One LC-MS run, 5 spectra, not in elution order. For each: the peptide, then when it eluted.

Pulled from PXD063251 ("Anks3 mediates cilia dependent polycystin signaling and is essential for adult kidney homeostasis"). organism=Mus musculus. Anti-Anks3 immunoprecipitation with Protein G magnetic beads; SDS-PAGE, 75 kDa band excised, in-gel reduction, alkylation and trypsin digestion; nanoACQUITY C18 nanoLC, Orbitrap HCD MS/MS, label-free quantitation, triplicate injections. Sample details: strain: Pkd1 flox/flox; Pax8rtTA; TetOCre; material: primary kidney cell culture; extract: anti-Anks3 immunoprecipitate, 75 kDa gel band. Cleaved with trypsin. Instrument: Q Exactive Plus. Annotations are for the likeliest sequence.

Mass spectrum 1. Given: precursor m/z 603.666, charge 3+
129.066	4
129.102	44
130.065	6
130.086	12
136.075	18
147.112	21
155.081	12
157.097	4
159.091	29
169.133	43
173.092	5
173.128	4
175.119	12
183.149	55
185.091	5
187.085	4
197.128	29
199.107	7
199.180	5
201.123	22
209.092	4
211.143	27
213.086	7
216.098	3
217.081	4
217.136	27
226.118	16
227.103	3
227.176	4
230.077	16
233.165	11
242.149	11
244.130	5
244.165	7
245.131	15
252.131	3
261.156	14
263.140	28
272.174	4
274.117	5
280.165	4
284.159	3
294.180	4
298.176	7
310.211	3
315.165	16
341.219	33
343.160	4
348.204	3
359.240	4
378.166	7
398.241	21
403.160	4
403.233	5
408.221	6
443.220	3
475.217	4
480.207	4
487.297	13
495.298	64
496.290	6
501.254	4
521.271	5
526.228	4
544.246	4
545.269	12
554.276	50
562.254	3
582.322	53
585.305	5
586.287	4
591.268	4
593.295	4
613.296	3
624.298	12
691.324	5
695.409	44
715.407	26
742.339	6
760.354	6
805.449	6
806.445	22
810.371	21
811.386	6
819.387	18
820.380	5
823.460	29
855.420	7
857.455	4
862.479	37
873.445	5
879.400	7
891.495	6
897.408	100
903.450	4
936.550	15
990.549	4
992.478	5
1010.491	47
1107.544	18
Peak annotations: 147.112 y(1) +K; 244.165 y(2) +P; 341.219 y(3) +P; 398.241 y(4) +G; 495.298 y(5) +P; 582.322 y(6) +S; 695.409 y(7) +I; 348.204 y(7)++; 823.460 y(8) +Q; 936.550 y(9) +L; 245.131 b(2) +IM; 475.217 b(4) +ET; 562.254 b(5) +S; 760.354 b(7) +PT; 873.445 b(8) +L; 129.102 y(1)-H2O; 130.086 y(1)-NH3; 805.449 y(8)-H2O; 806.445 y(8)-NH3; 403.233 y(8)-H2O++; 544.246 b(5)-H2O; 742.339 b(7)-H2O; 855.420 b(8)-H2O; 217.136 a(2); 280.165 internal ISP-H2O; 298.176 internal ISP
ID: IMETSPTLLQISPGPPK - almost certain
RT: 114.3 min

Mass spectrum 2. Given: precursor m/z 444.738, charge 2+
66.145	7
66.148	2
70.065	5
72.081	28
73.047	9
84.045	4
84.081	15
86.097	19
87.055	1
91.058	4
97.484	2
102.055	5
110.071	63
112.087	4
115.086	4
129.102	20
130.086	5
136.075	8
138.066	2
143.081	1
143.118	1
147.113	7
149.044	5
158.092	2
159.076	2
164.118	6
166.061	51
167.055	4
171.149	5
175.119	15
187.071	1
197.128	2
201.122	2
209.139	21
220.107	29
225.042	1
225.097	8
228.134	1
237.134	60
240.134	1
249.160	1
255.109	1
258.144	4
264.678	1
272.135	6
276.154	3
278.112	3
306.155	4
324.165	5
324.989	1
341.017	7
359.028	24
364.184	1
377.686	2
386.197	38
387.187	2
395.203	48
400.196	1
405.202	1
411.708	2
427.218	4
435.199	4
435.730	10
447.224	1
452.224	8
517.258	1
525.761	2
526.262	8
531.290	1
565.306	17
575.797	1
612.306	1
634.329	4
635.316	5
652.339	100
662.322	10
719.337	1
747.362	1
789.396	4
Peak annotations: 175.119 y(1) +R; 452.224 y(3) +YN; 565.306 y(4) +I; 652.339 y(5) +S; 789.396 y(6) +H; 395.203 y(6)++; 237.134 b(2) +VH; 324.165 b(3) +S; 158.092 y(1)-NH3; 272.135 y(2)-NH3; 435.199 y(3)-NH3; 634.329 y(5)-H2O; 635.316 y(5)-NH3; 386.197 y(6)-H2O++; 306.155 b(3)-H2O; 209.139 a(2); 435.730 p-H2O++; 201.122 internal SI; 225.097 internal HS; 278.112 internal YN; 364.184 internal SIY; 72.081 immonium V; 86.097 immonium L/I; 87.055 immonium N; 110.071 immonium H; 112.087 immonium R-NH3; 136.075 immonium Y
ID: VHSIYNR - almost certain
RT: 28.0 min

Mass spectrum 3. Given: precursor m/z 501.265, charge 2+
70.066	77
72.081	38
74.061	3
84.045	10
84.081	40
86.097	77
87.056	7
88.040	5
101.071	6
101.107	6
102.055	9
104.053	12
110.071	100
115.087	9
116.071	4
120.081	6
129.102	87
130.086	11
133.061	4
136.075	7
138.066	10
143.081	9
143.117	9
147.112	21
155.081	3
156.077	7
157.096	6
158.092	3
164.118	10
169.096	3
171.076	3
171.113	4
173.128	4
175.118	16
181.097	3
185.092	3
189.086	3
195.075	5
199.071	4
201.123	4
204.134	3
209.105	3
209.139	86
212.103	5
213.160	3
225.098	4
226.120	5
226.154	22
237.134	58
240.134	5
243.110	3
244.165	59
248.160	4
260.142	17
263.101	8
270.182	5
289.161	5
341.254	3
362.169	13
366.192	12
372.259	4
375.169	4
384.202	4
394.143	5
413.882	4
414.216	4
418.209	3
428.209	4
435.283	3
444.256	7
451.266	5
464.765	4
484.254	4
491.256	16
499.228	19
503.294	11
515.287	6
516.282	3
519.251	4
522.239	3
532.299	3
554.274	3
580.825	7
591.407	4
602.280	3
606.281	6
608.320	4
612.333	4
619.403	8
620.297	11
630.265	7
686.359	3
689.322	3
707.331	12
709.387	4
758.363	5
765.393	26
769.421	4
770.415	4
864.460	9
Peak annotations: 147.112 y(1) +K; 244.165 y(2) +P; 372.259 y(3) +K; 503.294 y(4) +M; 765.393 y(6) +FD; 864.460 y(7) +V; 237.134 b(2) +HV; 384.202 b(3) +F; 499.228 b(4) +D; 630.265 b(5) +M; 758.363 b(6) +K; 428.209 b(7)++ +P; 129.102 y(1)-H2O; 130.086 y(1)-NH3; 226.154 y(2)-H2O; 366.192 b(3)-H2O; 209.139 a(2); 260.142 internal MK; 263.101 internal FD; 362.169 internal VFD; 375.169 internal DMK; 394.143 internal FDM; 522.239 internal FDMK; 70.066 immonium P; 72.081 immonium V; 84.081 immonium K-NH3; 88.040 immonium D; 101.107 immonium K; 104.053 immonium M; 110.071 immonium H; 120.081 immonium F
ID: HVFDMKPK - almost certain
RT: 39.1 min

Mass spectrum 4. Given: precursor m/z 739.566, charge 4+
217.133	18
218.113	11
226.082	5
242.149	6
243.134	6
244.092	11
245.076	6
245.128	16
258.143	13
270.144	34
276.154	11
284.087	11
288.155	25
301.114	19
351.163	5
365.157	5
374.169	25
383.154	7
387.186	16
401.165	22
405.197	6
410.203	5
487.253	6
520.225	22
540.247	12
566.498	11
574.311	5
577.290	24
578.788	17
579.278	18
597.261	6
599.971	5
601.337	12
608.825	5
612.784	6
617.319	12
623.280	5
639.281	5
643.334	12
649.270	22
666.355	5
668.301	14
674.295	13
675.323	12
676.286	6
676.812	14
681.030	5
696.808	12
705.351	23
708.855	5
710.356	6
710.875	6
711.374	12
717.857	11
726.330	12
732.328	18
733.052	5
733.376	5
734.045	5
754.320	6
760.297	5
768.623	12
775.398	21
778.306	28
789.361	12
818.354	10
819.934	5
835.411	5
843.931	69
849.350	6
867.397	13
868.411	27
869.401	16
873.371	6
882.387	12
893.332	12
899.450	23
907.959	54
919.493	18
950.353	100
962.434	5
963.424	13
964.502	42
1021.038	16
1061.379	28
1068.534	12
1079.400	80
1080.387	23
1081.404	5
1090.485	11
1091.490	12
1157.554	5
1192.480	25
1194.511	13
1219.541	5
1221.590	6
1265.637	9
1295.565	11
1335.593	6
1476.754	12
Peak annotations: 276.154 y(2) +EK; 405.197 y(3) +E; 520.225 y(4) +D; 649.270 y(5) +E; 778.306 y(6) +E; 893.332 y(7) +D; 950.353 y(8) +G; 1079.400 y(9) +E; 1192.480 y(10) +I; 301.114 b(3) +GEN; 696.808 b(12)++; 754.320 b(13)++ +D; 818.354 b(14)++ +Q; 882.387 b(15)++ +Q; 258.143 y(2)-H2O; 387.186 y(3)-H2O; 760.297 y(6)-H2O; 1061.379 y(9)-H2O; 284.087 b(3)-NH3; 873.371 b(15)-H2O++; 374.169 internal PFE; 487.253 internal PFEI; 597.261 internal PQDQQ
ID: GENPFEIQDHPQDQQIEGDEEDEEK - almost certain
Probable co-eluting peptide: SSILQHERPVSIYQSSIDR/3 at m/z 739.05, with 288.155 b(3); 577.290 y(5); 666.355 b(6); 705.351 y(6); 868.411 y(7); 1068.534 y(9)
RT: 82.3 min

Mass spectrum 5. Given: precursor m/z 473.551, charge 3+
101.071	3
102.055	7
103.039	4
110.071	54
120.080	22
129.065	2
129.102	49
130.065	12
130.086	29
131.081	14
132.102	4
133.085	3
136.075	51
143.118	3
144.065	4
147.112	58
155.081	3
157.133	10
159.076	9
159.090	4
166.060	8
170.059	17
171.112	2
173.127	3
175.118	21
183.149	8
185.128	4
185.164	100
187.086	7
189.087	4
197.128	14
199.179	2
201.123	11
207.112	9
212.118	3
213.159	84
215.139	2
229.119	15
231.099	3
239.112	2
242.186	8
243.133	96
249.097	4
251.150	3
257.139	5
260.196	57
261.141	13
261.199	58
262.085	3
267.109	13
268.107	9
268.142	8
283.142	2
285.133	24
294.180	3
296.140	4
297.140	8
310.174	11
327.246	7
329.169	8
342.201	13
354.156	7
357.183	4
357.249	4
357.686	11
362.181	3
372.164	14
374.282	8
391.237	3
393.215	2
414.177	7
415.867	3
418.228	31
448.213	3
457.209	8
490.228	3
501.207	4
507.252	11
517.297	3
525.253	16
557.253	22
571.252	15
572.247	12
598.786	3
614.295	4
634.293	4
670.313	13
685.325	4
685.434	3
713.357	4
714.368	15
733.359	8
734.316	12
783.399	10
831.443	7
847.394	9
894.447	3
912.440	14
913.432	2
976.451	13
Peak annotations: 147.112 y(1) +K; 310.174 y(2) +Y; 457.209 y(3) +M[Oxidation]; 571.252 y(4) +N; 734.316 y(5) +Y; 847.394 y(6) +L; 976.451 y(7) +E; 557.253 y(8)++ +H; 159.076 b(2) +AS; 572.247 b(5) +FHE; 685.325 b(6) +L; 129.102 y(1)-H2O; 130.086 y(1)-NH3; 393.215 y(3)-CH4SO; 507.252 y(4)-CH4SO; 670.313 y(5)-CH4SO; 783.399 y(6)-CH4SO; 912.440 y(7)-CH4SO; 525.253 y(8)-CH4SO++; 131.081 a(2); 354.156 internal SFH-H2O; 372.164 internal SFH; 414.177 internal FHE; 501.207 internal SFHE; 102.055 immonium E; 110.071 immonium H; 120.080 immonium F; 136.075 immonium Y
ID: ASFHELYNM[Oxidation]YK - almost certain
RT: 74.4 min